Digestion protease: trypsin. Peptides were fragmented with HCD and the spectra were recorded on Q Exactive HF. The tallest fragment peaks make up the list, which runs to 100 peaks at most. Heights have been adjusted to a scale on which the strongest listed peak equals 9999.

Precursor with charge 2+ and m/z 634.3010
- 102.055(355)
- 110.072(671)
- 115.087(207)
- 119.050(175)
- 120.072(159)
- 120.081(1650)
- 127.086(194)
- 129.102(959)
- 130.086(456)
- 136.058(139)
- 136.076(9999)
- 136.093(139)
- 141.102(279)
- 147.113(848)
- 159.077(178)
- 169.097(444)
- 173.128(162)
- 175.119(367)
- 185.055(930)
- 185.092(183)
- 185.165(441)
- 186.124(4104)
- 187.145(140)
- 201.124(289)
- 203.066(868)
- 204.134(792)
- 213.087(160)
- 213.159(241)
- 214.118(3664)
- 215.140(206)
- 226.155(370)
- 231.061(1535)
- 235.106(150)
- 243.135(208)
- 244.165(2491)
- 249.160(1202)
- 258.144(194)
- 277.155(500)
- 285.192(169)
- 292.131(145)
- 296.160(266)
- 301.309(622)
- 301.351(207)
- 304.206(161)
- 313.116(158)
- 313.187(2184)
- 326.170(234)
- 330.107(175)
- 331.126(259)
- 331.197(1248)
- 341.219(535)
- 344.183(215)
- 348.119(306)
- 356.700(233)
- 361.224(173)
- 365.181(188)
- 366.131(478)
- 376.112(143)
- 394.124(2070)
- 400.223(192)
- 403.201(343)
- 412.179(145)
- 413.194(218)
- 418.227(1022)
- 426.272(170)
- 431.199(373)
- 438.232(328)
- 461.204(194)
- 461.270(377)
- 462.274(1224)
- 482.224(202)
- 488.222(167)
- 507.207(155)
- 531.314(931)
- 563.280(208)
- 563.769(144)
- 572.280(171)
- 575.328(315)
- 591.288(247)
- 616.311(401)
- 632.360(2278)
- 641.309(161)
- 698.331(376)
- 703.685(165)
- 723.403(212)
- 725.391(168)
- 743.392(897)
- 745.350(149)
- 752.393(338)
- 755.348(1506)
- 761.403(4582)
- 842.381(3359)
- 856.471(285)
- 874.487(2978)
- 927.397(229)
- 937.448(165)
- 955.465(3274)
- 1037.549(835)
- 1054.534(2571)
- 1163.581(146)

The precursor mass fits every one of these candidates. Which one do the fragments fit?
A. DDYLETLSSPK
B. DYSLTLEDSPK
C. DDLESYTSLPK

DDYLETLSSPK, option A.

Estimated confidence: 90%
Matched peaks: y1 at 147.113; y2 at 244.165; y3 at 331.197; y4 at 418.227; y5 at 531.314; y6 at 632.360; y7 at 761.403; y8 at 874.487; y9 at 1037.549; b2 at 231.061; b3 at 394.124; b4 at 507.207; y1-H2O at 129.102; y1-NH3 at 130.086; y2-H2O at 226.155; y3-H2O at 313.187; y4-H2O at 400.223; y7-H2O at 743.392; y8-H2O at 856.471; b3-H2O at 376.112; a2 at 203.066; a3 at 366.131; int(LS-CO) at 173.128; int(SP) at 185.092; int(TL-CO) at 187.145; int(LS) at 201.124; int(TL) at 215.140; int(LE) at 243.135; int(YL-CO) at 249.160; int(YL) at 277.155; int(LET-H2O) at 326.170; int(LET) at 344.183; Imm-E at 102.055; Imm-Y at 136.076
Probable co-eluting peptide: NVVLSGGSTMFR (2+, m/z 634.33): y1 at 175.119; b2 at 214.118; b4 at 426.272; y5 at 641.309; y6 at 698.331; y7 at 755.348; y8 at 842.381; y9 at 955.465; y10 at 1054.534